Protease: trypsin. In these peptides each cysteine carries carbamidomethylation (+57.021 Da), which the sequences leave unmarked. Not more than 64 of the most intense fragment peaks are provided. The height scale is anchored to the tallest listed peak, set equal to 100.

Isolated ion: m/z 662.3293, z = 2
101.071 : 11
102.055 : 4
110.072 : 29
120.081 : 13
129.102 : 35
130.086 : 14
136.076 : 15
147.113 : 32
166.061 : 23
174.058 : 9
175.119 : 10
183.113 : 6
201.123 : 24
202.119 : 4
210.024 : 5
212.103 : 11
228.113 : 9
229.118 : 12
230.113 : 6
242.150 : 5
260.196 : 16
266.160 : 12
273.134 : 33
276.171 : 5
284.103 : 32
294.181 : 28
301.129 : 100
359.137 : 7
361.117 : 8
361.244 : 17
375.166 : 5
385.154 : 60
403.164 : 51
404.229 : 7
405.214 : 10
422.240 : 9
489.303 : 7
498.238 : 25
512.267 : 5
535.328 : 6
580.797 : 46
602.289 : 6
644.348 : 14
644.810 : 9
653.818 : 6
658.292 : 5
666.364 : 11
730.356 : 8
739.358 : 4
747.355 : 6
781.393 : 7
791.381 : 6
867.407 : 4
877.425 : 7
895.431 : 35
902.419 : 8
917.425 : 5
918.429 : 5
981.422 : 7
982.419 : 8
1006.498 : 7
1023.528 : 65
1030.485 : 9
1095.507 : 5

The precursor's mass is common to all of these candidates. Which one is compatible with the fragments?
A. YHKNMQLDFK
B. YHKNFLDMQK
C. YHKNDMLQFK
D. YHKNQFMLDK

YHKNDMLQFK, listed as C.

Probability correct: 99%
What each peak is: y1 = 147.113; y2 = 294.181; y3 = 422.240; y4 = 535.328; y5 = 666.364; y6 = 781.393; y7 = 895.431; y8 = 1023.528; y8²⁺ = 512.267; y9²⁺ = 580.797; b2 = 301.129; b5 = 658.292; b7 = 902.419; b8 = 1030.485; y1-H2O = 129.102; y1-NH3 = 130.086; y2-H2O = 276.171; y3-H2O = 404.229; y3-NH3 = 405.214; y7-H2O = 877.425; y8-NH3 = 1006.498; a2 = 273.134; precursor-NH3²⁺ = 653.818; LQ internal = 242.150; HK internal = 266.160; NDM internal = 361.117; Imm-Q = 101.071; Imm-H = 110.072; Imm-F = 120.081; Imm-Y = 136.076